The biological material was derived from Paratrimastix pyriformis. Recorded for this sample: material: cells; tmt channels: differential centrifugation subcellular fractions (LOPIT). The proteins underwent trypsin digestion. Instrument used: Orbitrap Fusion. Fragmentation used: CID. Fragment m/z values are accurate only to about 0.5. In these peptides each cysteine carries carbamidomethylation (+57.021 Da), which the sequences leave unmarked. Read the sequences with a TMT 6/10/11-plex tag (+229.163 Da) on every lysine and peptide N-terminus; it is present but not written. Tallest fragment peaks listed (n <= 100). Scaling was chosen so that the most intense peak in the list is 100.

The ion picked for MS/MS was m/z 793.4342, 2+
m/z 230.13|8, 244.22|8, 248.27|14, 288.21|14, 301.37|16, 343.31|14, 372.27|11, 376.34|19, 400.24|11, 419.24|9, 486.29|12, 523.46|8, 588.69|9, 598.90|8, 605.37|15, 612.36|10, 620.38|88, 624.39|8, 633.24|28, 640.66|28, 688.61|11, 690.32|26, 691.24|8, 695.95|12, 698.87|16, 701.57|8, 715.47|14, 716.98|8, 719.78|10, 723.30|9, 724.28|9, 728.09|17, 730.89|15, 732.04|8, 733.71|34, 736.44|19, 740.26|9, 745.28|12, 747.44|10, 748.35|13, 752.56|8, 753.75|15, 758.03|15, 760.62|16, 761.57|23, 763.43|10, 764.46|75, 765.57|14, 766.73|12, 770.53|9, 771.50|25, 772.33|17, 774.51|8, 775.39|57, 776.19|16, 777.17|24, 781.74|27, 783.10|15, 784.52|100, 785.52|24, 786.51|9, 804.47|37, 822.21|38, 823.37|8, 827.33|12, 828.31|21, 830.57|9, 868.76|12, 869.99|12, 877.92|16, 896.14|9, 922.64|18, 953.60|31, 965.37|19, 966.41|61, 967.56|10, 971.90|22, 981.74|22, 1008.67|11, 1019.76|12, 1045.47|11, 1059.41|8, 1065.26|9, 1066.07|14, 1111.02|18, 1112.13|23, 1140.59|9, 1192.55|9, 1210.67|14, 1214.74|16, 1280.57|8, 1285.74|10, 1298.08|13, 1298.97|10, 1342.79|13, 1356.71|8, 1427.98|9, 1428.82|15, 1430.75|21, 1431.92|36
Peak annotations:
m/z 376.34: y1 +K
m/z 523.46: y2 +F
m/z 620.38: y3 +P
m/z 822.21: y4 +W(ox)
m/z 953.60: y5 +M
m/z 1214.74: y7 +NF
m/z 1285.74: y8 +A
m/z 301.37: b1 +A
m/z 372.27: b2 +A
m/z 486.29: b3 +N
m/z 633.24: b4 +F
m/z 764.46: b5 +M
m/z 966.41: b6 +W(ox)
m/z 1210.67: b8 +PF
m/z 747.44: b5-NH3
m/z 1045.47: b7-H2O
m/z 1192.55: b8-H2O
m/z 784.52: precursor-H2O(2+)
m/z 765.57: b5+i
m/z 823.37: y4+i
m/z 967.56: b6+i
Candidate: AANFMW(ox)PFK
Confidence: fair
Other contenders: AANFM(ox)WPFK (speculative)
Source protein: Multisubstrate pseudouridine synthase 7 (PAPYR_1242, A0ABQ8USG0)
Residues: 841-849
Protein's organism: Paratrimastix pyriformis
Precursor neutral mass: 1584.854 Da